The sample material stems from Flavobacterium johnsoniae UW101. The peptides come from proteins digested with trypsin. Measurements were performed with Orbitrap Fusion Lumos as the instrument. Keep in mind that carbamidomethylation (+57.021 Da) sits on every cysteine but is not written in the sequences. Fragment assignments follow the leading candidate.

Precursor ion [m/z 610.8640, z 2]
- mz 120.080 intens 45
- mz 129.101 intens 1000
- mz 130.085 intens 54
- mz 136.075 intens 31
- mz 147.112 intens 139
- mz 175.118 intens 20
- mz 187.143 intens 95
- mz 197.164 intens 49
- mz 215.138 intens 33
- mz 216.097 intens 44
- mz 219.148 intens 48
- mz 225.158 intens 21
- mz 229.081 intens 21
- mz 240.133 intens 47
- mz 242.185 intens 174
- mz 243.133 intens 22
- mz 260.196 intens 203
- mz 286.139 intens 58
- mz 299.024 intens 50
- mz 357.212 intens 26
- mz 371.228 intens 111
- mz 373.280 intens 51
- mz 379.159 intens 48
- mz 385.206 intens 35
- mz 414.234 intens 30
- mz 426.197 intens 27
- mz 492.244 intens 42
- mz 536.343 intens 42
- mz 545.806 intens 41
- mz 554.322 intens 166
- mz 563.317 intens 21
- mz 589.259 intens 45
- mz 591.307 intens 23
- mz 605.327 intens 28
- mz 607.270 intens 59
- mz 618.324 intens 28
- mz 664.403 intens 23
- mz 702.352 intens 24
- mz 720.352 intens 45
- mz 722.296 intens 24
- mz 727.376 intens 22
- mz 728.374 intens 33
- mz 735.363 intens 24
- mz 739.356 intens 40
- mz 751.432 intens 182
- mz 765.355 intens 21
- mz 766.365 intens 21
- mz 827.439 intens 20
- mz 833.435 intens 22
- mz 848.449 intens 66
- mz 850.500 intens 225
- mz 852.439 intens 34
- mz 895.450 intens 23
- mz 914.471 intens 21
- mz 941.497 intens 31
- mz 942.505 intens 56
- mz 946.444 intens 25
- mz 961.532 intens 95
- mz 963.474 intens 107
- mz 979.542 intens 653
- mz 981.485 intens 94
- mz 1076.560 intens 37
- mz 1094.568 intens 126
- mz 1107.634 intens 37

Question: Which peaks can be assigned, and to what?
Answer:
y1: 147.11
y2: 260.20
y3: 373.28
y4: 536.34
y5: 664.40
y6: 751.43
y7: 850.50
y8: 979.54
y9: 1107.63
y9^2+: 554.32
b2: 242.19
b3: 371.23
b7: 848.45
b8: 961.53
y1-H2O: 129.10
y1-NH3: 130.09
y9-NH3^2+: 545.81
b2-NH3: 225.16
SQ internal: 216.10
KEV internal: 357.21
SQY internal: 379.16
SQYI internal: 492.24
immonium Y: 136.08

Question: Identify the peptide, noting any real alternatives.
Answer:
* IKEVSQYILK, probability 0.99
Likely also present: KLEINYSDIK (2+), giving y6 739.36, y7 852.44, b8 963.47, y8 981.49, b9 1076.56, y9 1094.57